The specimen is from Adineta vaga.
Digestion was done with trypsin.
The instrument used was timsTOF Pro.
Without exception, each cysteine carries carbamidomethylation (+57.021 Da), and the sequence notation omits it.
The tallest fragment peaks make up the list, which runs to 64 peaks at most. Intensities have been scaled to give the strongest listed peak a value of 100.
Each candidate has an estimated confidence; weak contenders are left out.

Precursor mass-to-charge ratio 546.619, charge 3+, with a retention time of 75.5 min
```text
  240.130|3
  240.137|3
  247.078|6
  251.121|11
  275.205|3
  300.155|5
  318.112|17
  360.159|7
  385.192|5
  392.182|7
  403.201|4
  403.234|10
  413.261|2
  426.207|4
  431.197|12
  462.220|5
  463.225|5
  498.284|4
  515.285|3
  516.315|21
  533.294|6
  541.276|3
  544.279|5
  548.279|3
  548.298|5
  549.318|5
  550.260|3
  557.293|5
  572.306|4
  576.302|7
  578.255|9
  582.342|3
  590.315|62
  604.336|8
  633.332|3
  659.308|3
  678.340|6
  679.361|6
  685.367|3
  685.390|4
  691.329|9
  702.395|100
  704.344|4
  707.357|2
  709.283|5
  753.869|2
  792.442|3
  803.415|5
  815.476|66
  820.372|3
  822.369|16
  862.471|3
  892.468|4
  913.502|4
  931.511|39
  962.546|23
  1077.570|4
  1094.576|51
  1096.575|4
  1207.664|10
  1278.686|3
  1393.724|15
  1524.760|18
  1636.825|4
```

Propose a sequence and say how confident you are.
IMDAIYDLLGEEKK, confident, 99%

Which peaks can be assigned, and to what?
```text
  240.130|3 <n/a>
  240.137|3 <n/a>
  247.078|6 <n/a>
  251.121|11 <n/a>
  275.205|3 <y(2)>
  300.155|5 <int DAI>
  318.112|17 <int MDA>
  360.159|7 <b(3)>
  385.192|5 <n/a>
  392.182|7 <int IYD>
  403.201|4 <a(4)>
  403.234|10 <n/a>
  413.261|2 <n/a>
  426.207|4 <n/a>
  431.197|12 <b(4)>
  462.220|5 <n/a>
  463.225|5 <n/a>
  498.284|4 <n/a>
  515.285|3 <y(4)-H2O>
  516.315|21 <n/a>
  533.294|6 <y(4)>
  541.276|3 <n/a>
  544.279|5 <b(5)>
  548.279|3 <n/a>
  548.298|5 <n/a>
  549.318|5 <n/a>
  550.260|3 <n/a>
  557.293|5 <n/a>
  572.306|4 <y(5)-H2O>
  576.302|7 <n/a>
  578.255|9 <n/a>
  582.342|3 <n/a>
  590.315|62 <y(5)>
  604.336|8 <y(10) 2+>
  633.332|3 <n/a>
  659.308|3 <n/a>
  678.340|6 <n/a>
  679.361|6 <n/a>
  685.367|3 <n/a>
  685.390|4 <y(6)-H2O>
  691.329|9 <n/a>
  702.395|100 <n/a>
  704.344|4 <n/a>
  707.357|2 <n/a>
  709.283|5 <n/a>
  753.869|2 <y(13)-H2O 2+>
  792.442|3 <n/a>
  803.415|5 <n/a>
  815.476|66 <n/a>
  820.372|3 <n/a>
  822.369|16 <b(7)>
  862.471|3 <n/a>
  892.468|4 <n/a>
  913.502|4 <y(8)-H2O>
  931.511|39 <y(8)>
  962.546|23 <n/a>
  1077.570|4 <n/a>
  1094.576|51 <y(9)>
  1096.575|4 <n/a>
  1207.664|10 <y(10)>
  1278.686|3 <y(11)>
  1393.724|15 <y(12)>
  1524.760|18 <y(13)>
  1636.825|4 <n/a>
```
Likely interfering peptide: MFIWLVER (2+, m/z 547.30): 516.315 = y(4); 702.395 = y(5); 815.476 = y(6); 962.546 = y(7)